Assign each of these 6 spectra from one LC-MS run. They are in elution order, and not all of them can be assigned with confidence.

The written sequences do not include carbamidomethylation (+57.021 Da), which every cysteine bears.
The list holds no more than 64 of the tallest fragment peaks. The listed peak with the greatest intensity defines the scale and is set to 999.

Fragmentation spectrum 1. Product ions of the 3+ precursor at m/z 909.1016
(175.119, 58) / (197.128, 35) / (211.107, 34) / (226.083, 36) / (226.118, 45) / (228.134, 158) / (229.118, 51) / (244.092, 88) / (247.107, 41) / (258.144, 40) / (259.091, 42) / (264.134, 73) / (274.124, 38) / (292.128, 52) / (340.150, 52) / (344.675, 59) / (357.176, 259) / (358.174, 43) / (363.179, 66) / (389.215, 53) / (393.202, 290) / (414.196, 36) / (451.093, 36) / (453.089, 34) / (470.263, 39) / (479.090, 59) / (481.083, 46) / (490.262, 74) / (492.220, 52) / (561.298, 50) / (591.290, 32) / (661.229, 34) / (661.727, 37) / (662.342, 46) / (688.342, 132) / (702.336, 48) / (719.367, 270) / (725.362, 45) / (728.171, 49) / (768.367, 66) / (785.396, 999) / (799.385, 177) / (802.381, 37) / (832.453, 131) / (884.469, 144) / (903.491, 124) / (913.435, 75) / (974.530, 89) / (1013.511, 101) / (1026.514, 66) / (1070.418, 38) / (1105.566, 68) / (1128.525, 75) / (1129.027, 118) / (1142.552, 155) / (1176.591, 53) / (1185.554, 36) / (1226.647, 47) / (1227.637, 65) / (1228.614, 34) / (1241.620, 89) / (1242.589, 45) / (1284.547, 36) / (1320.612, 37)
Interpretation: INEIGVQTDQEAQTAMAAIGTATNQK and a sodium ion in place of a proton (+21.982 Da), position not fixed by the fragments
Confidence in the match: strong, 90%
Neutral mass: 2724.283 Da
Peak annotations: y3 = 389.215 | y4 = 490.262 | y5 = 561.298 | y6 = 662.342 | y7 = 719.367 | y8 = 832.453 | y9 = 903.491 | y10 = 974.530 | y11 = 1105.566 | y12 = 1176.591 | y22^2 = 1128.525 | b2 = 228.134 | b3 = 357.176 | b4 = 470.263 | b12 = 1320.612 | y2-NH3 = 258.144 | y7-NH3 = 702.336 | b2-NH3 = 211.107 | b3-NH3 = 340.150 | internal AMA = 274.124 | internal NEIG = 414.196 | y22^2+i = 1129.027

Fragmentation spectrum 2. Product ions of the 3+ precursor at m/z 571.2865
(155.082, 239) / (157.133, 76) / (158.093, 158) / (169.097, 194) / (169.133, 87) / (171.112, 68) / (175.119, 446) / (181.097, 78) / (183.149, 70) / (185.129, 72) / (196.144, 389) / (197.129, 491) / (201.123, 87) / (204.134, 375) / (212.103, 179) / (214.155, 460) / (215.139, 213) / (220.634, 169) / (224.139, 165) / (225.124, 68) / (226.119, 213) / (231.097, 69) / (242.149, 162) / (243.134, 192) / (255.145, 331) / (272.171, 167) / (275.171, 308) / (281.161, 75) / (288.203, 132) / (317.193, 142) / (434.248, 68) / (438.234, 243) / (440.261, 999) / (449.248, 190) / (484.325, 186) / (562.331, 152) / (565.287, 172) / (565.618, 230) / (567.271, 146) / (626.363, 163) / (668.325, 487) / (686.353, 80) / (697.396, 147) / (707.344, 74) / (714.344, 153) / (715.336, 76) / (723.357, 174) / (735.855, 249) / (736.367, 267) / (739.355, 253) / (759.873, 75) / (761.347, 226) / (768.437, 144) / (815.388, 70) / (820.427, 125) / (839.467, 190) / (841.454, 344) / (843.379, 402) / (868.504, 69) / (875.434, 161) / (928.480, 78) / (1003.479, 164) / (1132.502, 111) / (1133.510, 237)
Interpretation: QIGPALEELATEYAGK and a sodium ion in place of a proton (+21.982 Da), position not fixed by the fragments
Confidence in the match: strong, 90%
Neutral mass: 1710.838 Da
Peak annotations: y2 = 204.134 | y3 = 275.171 | y4 = 438.234 | y5 = 567.271 | y6 = 668.325 | y7 = 739.355 | y9 = 1003.479 | y10 = 1132.502 | y13^2 = 707.344 | y14^2 = 735.855 | b2 = 242.149 | b2-H2O = 224.139 | b2-NH3 = 225.124 | b3-H2O = 281.161 | b5-H2O = 449.248 | b6-H2O = 562.331 | b8-NH3 = 843.379 | a2 = 214.155 | parent-H2O^3 = 565.287 | parent-NH3^3 = 565.618 | internal GPA = 226.119

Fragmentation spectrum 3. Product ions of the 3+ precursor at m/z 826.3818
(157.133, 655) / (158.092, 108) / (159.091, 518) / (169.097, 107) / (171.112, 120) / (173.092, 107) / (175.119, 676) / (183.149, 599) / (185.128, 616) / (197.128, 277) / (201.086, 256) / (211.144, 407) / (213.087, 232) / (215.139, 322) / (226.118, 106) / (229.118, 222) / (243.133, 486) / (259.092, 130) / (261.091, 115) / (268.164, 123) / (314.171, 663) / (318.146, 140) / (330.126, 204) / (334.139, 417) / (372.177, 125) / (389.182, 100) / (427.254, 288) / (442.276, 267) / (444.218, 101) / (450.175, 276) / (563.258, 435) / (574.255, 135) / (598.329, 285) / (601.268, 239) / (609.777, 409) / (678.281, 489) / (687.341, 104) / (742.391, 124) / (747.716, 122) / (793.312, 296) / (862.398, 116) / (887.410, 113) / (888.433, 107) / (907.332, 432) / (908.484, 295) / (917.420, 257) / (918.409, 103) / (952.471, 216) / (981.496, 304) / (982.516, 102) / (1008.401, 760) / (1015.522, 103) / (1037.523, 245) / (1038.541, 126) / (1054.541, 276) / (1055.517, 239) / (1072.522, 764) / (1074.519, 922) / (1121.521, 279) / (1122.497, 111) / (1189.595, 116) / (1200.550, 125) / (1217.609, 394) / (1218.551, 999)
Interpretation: AIELMEAELEEPLTNDDLCDR via the M+1 peak
Confidence in the match: very strong, 99%
PTMs: only the fixed ones
Elemental formula: C102H166N26O41S2
Neutral mass: 2476.124 Da (M+1 peak)
Order not shown by the fragments: A1-I2, M5-E6, A7-E8, L9-E11, P12-L13, T14-N15, C19-D20
Peak annotations: y1 = 175.119 | y3 = 450.175 | y4 = 563.258 | y5 = 678.281 | y6 = 793.312 | y8 = 1008.401 | y10 = 1218.551 | y10^2 = 609.777 | b2 = 185.128 | b3 = 314.171 | b4 = 427.254 | b6 = 687.341 | b8 = 887.410 | y1-NH3 = 158.092 | y10-NH3^2 = 601.268 | a2 = 157.133 | internal EAE = 330.126 | internal ELE = 372.177

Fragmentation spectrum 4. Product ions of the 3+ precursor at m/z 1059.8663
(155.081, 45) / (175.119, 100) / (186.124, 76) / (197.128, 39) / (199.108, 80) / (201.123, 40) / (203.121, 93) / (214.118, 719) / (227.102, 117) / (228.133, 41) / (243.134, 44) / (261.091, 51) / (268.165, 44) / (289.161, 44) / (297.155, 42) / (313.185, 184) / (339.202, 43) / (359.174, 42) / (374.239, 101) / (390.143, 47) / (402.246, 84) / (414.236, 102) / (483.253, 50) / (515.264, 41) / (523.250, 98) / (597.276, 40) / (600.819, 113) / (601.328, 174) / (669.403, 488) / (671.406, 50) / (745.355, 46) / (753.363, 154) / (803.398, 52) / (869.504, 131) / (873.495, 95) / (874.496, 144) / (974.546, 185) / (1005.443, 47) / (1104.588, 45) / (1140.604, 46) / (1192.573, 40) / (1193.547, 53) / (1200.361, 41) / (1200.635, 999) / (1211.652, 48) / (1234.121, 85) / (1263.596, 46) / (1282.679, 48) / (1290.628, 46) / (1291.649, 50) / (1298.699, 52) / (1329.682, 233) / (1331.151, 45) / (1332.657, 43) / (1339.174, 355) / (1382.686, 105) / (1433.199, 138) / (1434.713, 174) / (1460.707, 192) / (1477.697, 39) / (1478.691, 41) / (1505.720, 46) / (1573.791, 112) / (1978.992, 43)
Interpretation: no confident match
Neutral mass: 3176.577 Da

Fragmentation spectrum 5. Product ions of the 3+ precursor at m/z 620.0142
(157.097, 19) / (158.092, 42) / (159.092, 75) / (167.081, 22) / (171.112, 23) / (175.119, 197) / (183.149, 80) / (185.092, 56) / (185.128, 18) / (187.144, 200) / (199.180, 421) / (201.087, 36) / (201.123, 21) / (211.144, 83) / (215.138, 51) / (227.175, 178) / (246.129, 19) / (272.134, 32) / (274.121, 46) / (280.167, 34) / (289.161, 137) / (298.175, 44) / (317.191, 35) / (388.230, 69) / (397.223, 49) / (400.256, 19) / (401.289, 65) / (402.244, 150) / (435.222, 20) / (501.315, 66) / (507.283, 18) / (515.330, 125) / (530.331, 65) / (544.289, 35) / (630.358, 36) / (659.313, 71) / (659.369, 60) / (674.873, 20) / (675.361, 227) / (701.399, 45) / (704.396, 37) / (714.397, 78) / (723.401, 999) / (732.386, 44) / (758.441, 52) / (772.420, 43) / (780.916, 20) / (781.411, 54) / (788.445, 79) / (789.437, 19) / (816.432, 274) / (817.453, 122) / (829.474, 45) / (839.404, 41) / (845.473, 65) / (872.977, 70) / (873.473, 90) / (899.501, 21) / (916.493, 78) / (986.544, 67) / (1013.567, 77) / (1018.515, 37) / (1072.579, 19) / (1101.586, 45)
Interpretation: LLADPSLLPSAVEEILR plus a sodium ion in place of a proton (+21.982 Da), site not determined
Confidence in the match: strong, 90%
Neutral mass: 1857.021 Da
Peak annotations: y1 = 175.119 | y3 = 401.289 | y4 = 530.331 | y5 = 659.369 | y6 = 758.441 | y7 = 829.474 | y8 = 916.493 | y9 = 1013.567 | y9^2 = 507.283 | y14^2 = 780.916 | y15^2 = 816.432 | y16^2 = 872.977 | b2 = 227.175 | b4 = 435.222 | b7 = 732.386 | b8 = 845.473 | y1-NH3 = 158.092 | a2 = 199.180 | a7 = 704.396 | internal PSL-H2O = 280.167 | internal PSL = 298.175 | y16^2+i = 873.473

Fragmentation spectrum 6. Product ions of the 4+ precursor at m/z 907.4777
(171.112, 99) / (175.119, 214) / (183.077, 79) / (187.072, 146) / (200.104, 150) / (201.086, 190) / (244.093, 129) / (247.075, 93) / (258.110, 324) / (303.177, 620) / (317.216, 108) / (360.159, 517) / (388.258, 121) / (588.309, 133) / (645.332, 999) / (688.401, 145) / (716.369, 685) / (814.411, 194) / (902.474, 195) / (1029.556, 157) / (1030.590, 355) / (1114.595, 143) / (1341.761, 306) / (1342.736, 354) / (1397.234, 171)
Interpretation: AGALESIEAVAKDTAEALVDALGGKAEAASVAGAVDQR via the M+2 peak
Confidence in the match: weak, 60%
Neutral mass: 3625.882 Da (M+2 peak)
Peak annotations: y1 = 175.119 | y2 = 303.177 | y5 = 588.309 | y6 = 645.332 | y7 = 716.369 | y9 = 902.474 | b3 = 200.104 | b17^2 = 814.411 | internal AV = 171.112 | internal EA-H2O = 183.077 | internal DA = 187.072 | internal EA = 201.086 | internal DQ = 244.093

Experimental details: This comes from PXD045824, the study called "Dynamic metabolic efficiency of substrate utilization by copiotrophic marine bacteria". Species in the dataset: Alteromonas macleodii and Ruegeria pomeroyi DSS-3. Conditions of this sample: strain: DSS-3; material: cells; medium: acetate. Digested with trypsin. The instrument in this experiment was Orbitrap Fusion.